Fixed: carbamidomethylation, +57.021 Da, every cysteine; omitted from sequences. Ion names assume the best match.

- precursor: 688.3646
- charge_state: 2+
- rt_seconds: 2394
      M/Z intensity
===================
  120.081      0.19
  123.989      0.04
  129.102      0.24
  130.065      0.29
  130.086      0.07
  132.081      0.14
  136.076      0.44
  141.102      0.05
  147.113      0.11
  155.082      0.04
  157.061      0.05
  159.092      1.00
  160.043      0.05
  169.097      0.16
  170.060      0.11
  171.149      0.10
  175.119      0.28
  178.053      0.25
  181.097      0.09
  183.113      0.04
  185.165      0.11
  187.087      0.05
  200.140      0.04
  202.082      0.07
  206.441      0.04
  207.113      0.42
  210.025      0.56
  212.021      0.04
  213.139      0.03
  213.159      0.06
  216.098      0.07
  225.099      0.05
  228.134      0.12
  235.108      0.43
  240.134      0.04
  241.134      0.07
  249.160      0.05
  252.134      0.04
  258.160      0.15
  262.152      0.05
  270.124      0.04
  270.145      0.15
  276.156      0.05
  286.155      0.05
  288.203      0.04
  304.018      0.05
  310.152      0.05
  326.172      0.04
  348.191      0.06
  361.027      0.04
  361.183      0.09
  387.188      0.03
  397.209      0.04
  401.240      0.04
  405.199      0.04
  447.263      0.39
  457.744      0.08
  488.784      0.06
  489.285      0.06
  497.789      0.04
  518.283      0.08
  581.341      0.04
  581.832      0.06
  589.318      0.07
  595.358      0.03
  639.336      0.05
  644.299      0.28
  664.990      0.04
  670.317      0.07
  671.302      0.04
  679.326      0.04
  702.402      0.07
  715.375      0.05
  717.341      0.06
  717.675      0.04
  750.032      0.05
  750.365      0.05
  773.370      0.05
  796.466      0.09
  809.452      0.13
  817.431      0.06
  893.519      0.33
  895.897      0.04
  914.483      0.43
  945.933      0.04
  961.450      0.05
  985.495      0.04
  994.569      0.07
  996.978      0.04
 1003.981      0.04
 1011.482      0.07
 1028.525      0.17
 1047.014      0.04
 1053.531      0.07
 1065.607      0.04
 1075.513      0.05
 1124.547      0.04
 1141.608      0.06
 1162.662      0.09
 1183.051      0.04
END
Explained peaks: 129.10 y1-H2O | 130.09 y1-NH3 | 136.08 immonium Y | 147.11 y1 | 207.11 a2 | 235.11 b2 | 276.16 y2 | 326.17 internal-PDL | 348.19 b3 | 387.19 y3-H2O | 397.21 internal-PDLA | 405.20 y3 | 457.74 y8^2 | 518.28 y4 | 589.32 y5 | 639.34 internal-PDLALE | 702.40 y6 | 817.43 y7 | 914.48 y8 | 1028.53 y9 | 1141.61 y10
ID: AYINPDLALEEK, 90%
Explained intensity: 28% | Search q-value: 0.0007 | From protein: Stress-induced-phosphoprotein 1 (STIP1, P31948) | Observed mass: 1374.715 Da | Order not shown by the fragments: A1-Y2

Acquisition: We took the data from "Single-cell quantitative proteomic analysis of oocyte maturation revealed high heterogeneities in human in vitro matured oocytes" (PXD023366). Species sampled: Homo sapiens. Recorded for this sample: material: oocyte (single cell); time: germinal vesicle stage; treatment: none (immature). enzyme=trypsin. These are HCD spectra acquired on Q Exactive HF.